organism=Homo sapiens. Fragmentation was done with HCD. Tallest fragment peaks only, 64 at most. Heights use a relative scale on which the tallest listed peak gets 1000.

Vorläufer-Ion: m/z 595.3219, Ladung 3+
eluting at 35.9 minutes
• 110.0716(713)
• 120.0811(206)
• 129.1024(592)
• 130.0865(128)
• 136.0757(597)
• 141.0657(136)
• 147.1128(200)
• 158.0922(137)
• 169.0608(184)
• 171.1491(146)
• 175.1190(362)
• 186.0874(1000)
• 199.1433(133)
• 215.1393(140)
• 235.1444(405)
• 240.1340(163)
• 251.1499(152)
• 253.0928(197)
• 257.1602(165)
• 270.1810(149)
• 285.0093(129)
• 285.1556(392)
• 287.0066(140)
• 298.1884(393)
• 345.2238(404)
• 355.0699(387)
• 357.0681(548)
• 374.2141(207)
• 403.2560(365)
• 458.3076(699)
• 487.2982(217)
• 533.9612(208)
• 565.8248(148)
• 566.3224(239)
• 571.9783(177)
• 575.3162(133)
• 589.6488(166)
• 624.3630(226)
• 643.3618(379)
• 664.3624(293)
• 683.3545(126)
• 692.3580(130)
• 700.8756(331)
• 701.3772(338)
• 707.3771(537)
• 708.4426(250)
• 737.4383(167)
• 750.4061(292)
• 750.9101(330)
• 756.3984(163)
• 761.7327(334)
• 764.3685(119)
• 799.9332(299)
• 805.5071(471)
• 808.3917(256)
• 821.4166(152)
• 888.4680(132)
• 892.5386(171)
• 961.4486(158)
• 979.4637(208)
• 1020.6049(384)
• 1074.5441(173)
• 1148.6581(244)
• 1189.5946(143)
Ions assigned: 175.1190 -> y1 +R, 345.2238 -> y3 +AV, 458.3076 -> y4 +L, 298.1884 -> y5²⁺ +H, 708.4426 -> y6 +L, 805.5071 -> y7 +P, 403.2560 -> y7²⁺, 892.5386 -> y8 +S, 1020.6049 -> y10 +GA, 1148.6581 -> y11 +Q, 643.3618 -> y12²⁺ +H, 700.8756 -> y13²⁺ +D, 750.4061 -> y14²⁺ +V, 799.9332 -> y15²⁺ +V, 186.0874 -> b2 +AN, 285.1556 -> b3 +V, 764.3685 -> b7, 979.4637 -> b10 +GAS, 1189.5946 -> b12 +PL, 565.8248 -> y11-H2O²⁺, 566.3224 -> y11-NH3²⁺, 692.3580 -> y13-NH3²⁺, 169.0608 -> b2-NH3, 961.4486 -> b10-H2O, 158.0922 -> a2, 257.1602 -> a3, 589.6488 -> parent-NH3³⁺, 171.1491 -> int VV-CO, 199.1433 -> int VV, 251.1499 -> int LH, 253.0928 -> int DH, 110.0716 -> imm H, 701.3772 -> y13²⁺ iso1, 750.9101 -> y14²⁺ iso1
Proposed sequence: ANVVDHQGASPLHLAVR
P(correct): 99%
Molecular formula: C77H126N26O23 | Calculated mass: 1782.9489 Da | Precursor mass error: -2.8 ppm | Share of listed intensity explained: 58% | Backbone bonds with an ion: 13 of 16 | Observed mass: 1782.944 Da